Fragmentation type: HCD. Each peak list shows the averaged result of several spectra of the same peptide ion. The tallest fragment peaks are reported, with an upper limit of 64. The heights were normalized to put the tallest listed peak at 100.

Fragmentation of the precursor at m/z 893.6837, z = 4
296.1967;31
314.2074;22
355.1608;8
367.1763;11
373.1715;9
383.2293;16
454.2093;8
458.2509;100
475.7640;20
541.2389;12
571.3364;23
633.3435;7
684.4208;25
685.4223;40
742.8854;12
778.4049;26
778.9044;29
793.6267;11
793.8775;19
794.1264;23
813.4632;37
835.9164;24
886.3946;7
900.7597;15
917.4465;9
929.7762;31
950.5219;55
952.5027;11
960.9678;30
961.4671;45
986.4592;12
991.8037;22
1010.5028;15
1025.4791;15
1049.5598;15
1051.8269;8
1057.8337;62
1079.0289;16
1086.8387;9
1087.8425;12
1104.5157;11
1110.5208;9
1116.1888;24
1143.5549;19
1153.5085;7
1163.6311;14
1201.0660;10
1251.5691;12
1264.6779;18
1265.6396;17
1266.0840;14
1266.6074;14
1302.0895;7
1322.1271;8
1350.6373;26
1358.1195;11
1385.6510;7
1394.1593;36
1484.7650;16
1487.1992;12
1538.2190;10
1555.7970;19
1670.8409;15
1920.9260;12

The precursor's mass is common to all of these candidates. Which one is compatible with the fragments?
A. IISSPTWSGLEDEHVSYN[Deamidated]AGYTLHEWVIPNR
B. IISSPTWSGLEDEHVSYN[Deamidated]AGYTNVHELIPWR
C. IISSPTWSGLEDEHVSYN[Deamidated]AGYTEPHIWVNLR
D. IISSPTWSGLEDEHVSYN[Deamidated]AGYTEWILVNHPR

Choose B, IISSPTWSGLEDEHVSYN[Deamidated]AGYTNVHELIPWR. Matched b and y ions per candidate: 27 for A, 32 for B, 27 for C and 27 for D.

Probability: 99%
Interpreted peaks: 458.2509 -> y3 | 1057.8337 -> y27^3 | 950.5219 -> y7 | 961.4671 -> y16^2 isotope | 813.4632 -> y6 | 1394.1593 -> y24^2 | 296.1967 -> b3-18 | 929.7762 -> y24^3 | 960.9678 -> y16^2 | 778.9044 -> y13^2 isotope | 778.4049 -> y13^2 | 1350.6373 -> y23^2 | 684.4208 -> y5 | 835.9164 -> y14^2 | 571.3364 -> y4 | 991.8037 -> y25^3 | 314.2074 -> b3 | 475.7640 -> y7^2 | 1143.5549 -> y19^2 | 1555.7970 -> y13 | 1264.6779 -> y10 | 1079.0289 -> y18^2 | 383.2293 -> b4-18 | 1484.7650 -> y12 | 900.7597 -> y23^3 | 1025.4791 -> y26^3 | 1010.5028 -> y17^2 | 1670.8409 -> y14 | 1163.6311 -> y9 | 1920.9260 -> y16 | 1487.1992 -> y25^2 | 742.8854 -> y12^2 | 1201.0660 -> y20^2 | 917.4465 -> y15^2 | 373.1715 -> int. SSPT | 1086.8387 -> y28^3 | 1322.1271 -> y22^2 | 1385.6510 -> y24-17^2